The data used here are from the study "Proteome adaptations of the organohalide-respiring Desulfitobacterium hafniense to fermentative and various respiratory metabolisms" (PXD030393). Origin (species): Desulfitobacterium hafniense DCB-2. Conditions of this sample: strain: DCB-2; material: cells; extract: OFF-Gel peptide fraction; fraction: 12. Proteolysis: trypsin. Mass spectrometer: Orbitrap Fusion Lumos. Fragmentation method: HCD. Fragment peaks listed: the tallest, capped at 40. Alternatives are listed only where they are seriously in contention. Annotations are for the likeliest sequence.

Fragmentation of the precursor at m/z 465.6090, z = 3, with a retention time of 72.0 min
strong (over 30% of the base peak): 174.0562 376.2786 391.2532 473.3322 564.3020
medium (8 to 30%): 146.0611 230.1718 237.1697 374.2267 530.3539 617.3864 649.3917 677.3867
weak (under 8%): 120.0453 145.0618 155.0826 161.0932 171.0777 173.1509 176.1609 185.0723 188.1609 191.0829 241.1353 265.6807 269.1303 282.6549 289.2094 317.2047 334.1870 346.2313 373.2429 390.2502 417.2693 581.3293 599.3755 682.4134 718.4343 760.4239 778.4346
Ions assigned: 376.28 = y1 +K[TMT6plex], 473.33 = y2 +P, 237.17 = y2^2, 530.35 = y3 +G, 265.68 = y3^2, 617.39 = y4 +S, 718.43 = y5 +T, 317.20 = b1 +[TMT6plex]-S, 374.23 = b2 +G, 564.30 = b3 +W[Trp->Kynurenin], 677.39 = b4 +I, 778.43 = b5 +T, 599.38 = y4-18, 760.42 = b5-18, 289.21 = a1, 346.23 = a2, 649.39 = a4, 145.06 = internal SG, 155.08 = internal GP, 230.17 = tag ion
Possible identities:
#1 [TMT6plex]-SGW[Trp->Kynurenin]ITSGPK[TMT6plex], probability 90%
Modifications: a TMT 6/10/11-plex tag on the N-terminus, oxidation to kynurenine on W3 and a TMT 6/10/11-plex tag on K9; Calculated monoisotopic mass: 1393.7971 Da; Precursor mass error: +5.8 ppm; Cleavages seen: 8 of 8; Protein: DegT/DnrJ/EryC1/StrS aminotransferase (Dhaf_1037, B8FZM3); Neutral mass: 1393.805 Da